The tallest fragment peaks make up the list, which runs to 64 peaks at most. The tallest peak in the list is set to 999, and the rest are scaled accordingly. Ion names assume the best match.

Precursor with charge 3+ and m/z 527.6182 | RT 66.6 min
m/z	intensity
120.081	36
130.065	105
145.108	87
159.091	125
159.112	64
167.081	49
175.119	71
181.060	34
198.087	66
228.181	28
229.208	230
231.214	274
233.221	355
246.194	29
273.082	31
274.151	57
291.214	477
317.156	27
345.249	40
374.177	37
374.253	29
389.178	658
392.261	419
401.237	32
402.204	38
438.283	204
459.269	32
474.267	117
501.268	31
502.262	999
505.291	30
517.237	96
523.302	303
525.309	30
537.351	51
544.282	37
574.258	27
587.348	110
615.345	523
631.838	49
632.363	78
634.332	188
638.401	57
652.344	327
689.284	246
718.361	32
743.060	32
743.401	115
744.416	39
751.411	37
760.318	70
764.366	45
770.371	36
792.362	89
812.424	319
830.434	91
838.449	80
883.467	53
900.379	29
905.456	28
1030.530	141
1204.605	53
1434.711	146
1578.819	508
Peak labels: y1 +K(itraq4) 291.214, y2 +T 392.261, y3 +M 523.302, y4 +E 652.344, y5 +V 751.411, y6 +S 838.449, b1 +(itraq4)-E 274.151, b2 +D 389.178, b3 +L 502.262, b4 +L 615.345, b5 +Q 743.401, b6 +S 830.434, y2-H2O 374.253, y3-H2O 505.291, y4-H2O 634.332, b6-H2O 812.424, a3 474.267, a4 587.348, intact tag 145.108
Candidates, best first:
1. (itraq4)-EDLLQSVEMTK(itraq4) | 99%
Elemental formula: C62[13C]6H117N15[15N]2O23S
Monoisotopic mass: 1579.8371 Da
Mass error: -2.7 ppm
Species: Neisseria gonorrhoeae
Measured neutral mass: 1579.833 Da

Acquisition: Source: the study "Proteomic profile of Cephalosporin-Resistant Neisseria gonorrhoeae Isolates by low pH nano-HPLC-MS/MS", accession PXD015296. Origin (species): Neisseria gonorrhoeae. The study compares the whole-cell proteomes of three extended-spectrum cephalosporin-resistant Neisseria gonorrhoeae clinical isolates with the susceptible reference strain ATCC 49226 to explore resistance mechanisms. All four strains were labelled with iTRAQ 4plex, mixed, and fractionated by high-pH reversed-phase chromatography before low-pH nano-LC-MS/MS. Conditions of this sample: material: cells; medium: GC agar; time: 20 h growth; extract: whole-cell lysate, tryptic peptides; itraq channels: reference strain ATCC 49226 (114) and three cephalosporin-resistant clinical isolates (115, 116, 117). Digestion of the proteins employed trypsin. These spectra were measured on Q Exactive.